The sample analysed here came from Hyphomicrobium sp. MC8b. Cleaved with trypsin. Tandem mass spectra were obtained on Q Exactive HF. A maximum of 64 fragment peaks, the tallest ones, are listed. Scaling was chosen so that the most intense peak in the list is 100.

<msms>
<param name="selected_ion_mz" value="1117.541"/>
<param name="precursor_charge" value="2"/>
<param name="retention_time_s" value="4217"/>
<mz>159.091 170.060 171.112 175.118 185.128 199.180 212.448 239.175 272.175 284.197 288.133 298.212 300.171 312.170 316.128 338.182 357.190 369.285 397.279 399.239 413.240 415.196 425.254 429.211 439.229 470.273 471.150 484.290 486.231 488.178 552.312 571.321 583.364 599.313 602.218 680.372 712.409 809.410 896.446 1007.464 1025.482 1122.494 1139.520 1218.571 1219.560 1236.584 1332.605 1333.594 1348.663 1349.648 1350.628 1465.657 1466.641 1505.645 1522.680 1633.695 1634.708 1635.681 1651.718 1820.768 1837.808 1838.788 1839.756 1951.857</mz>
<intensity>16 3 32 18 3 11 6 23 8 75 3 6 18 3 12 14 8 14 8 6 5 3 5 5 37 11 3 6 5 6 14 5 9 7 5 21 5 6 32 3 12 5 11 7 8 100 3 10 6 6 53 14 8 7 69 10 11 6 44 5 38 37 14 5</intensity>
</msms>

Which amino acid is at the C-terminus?
R = arginine.

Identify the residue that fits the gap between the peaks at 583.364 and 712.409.
Delta = 129.045; match: glutamate (E) (residue mass 129.043).

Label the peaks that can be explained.
175.118 = y1 +R | 338.182 = y2 +Y | 439.229 = y3 +T | 552.312 = y4 +I | 680.372 = y5 +Q | 809.410 = y6 +E | 896.446 = y7 +S | 1025.482 = y8 +E | 1139.520 = y9 +N | 1236.584 = y10 +P | 1350.628 = y11 +N | 1465.657 = y12 +D | 1522.680 = y13 +G | 1651.718 = y14 +E | 1837.808 = y15 +W | 171.112 = b2 +VA | 284.197 = b3 +I | 397.279 = b4 +I | 583.364 = b5 +W | 712.409 = b6 +E | 1007.464 = y8-H2O | 1122.494 = y9-NH3 | 1218.571 = y10-H2O | 1219.560 = y10-NH3 | 1332.605 = y11-H2O | 1333.594 = y11-NH3 | 1505.645 = y13-NH3 | 1633.695 = y14-H2O | 1634.708 = y14-NH3 | 1820.768 = y15-NH3 | 369.285 = a4 | 185.128 = int(AI) | 272.175 = int(IW-CO) | 288.133 = int(WE-CO) | 298.212 = int(AII) | 300.171 = int(IW) | 316.128 = int(WE) | 429.211 = int(IWE) | 484.290 = int(AIIW) | 486.231 = int(IWEG) | 488.178 = int(WEGD) | 159.091 = imm W

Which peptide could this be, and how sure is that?
VAIIWEGDNPNESEQITYR
Chance of being right: 0.99
Close rivals: -

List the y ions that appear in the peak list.
y1, y2, y3, y4, y5, y6, y7, y8, y9, y10, y11, y12, y13, y14 and y15.

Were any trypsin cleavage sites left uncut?
None present.

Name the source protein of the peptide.
Acetyl-coenzyme A synthetase (acsA, A0A1I7NTU4, Hyphomicrobium facile), residues 92 to 110.